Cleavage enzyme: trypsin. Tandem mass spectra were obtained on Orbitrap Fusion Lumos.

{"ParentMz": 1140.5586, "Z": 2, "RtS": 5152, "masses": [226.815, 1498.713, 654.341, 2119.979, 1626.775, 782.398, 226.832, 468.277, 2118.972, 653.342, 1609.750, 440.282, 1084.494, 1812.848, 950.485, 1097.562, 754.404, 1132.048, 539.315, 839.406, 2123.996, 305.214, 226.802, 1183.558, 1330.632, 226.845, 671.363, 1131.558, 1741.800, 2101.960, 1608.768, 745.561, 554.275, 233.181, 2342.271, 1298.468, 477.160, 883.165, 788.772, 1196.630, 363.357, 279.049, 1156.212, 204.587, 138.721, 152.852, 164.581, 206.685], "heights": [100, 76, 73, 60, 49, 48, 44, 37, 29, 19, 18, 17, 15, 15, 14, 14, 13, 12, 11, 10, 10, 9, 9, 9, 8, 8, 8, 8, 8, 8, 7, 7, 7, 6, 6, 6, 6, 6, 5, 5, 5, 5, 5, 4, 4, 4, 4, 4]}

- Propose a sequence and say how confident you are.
  [TMTpro]-YADQPAFVNMGEVMTFR
Confidence: 98%

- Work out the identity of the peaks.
  intact tag: 305.214
a1: 440.282
b1: 468.277
b2: 539.315
y4: 554.275
y5: 653.342
b3: 654.341
a4: 754.404
b4: 782.398
y7: 839.406
b6: 950.485
y9: 1084.494
b7: 1097.562
prec-H2O(2+): 1131.558
prec-NH3(2+): 1132.048
y10: 1183.558
b8: 1196.630
y11: 1330.632
y14-H2O: 1608.768
b12-H2O: 1609.750
y14: 1626.775
y15: 1741.800
y16: 1812.848

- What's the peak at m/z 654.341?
  The peak at m/z 654.341 is the ion b3, which here means the first 3 residues (YAD), charge 1+.